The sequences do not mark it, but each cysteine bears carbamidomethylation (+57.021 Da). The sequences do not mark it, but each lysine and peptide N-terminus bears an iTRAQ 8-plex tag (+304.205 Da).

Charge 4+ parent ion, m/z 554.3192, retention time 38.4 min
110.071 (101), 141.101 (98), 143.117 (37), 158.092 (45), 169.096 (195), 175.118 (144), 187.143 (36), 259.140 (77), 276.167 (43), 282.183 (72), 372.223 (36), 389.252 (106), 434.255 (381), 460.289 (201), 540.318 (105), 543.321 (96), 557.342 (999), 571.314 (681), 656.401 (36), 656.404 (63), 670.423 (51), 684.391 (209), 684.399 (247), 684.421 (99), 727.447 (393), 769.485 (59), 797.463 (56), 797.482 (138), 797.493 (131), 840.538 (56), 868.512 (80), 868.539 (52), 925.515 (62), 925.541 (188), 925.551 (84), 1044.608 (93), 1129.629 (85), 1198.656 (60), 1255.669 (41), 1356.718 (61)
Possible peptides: {"EHLLAGFGSGTLGLPALTR": "99%"}
Elemental formula: C93[13C]7H164N27[15N]O28
Theoretical neutral mass: 2213.2475 Da
Precursor error: +0.1 ppm
Intensity explained: 85%
Protein match: Epiplakin 1 (EPPK1, A0ABI7VST6)
Taxon: Felis catus
Order not shown by the fragments: F7-G8, S9-T11
Identified fragments: 110.07 [immonium H] | 141.10 [internal-PA-CO] | 158.09 [y(1)-NH3] | 169.10 [internal-PA] | 175.12 [y(1)] | 259.14 [y(2)-NH3] | 276.17 [y(2)] | 282.18 [internal-LPA] | 372.22 [y(3)-NH3] | 389.25 [y(3)] | 434.26 [b(1)] | 460.29 [y(4)] | 540.32 [y(5)-NH3] | 543.32 [y(11)(2+)] | 557.34 [y(5)] | 571.31 [b(2)] | 656.40 [a(3)] | 670.42 [y(6)] | 684.40 [b(3)] | 727.45 [y(7)] | 769.49 [a(4)] | 797.48 [b(4)] | 840.54 [y(8)] | 868.51 [b(5)] | 925.54 [b(6)] | 1129.63 [b(8)] | 1198.66 [b(9)-H2O] | 1255.67 [b(10)-H2O] | 1356.72 [b(11)-H2O]

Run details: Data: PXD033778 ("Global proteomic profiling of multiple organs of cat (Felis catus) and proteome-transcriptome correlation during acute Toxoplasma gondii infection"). Organism of origin: Felis catus. Sample details: time: 7 days post-infection. Digestion of the proteins employed trypsin. The mass spectrometer was TripleTOF 5600.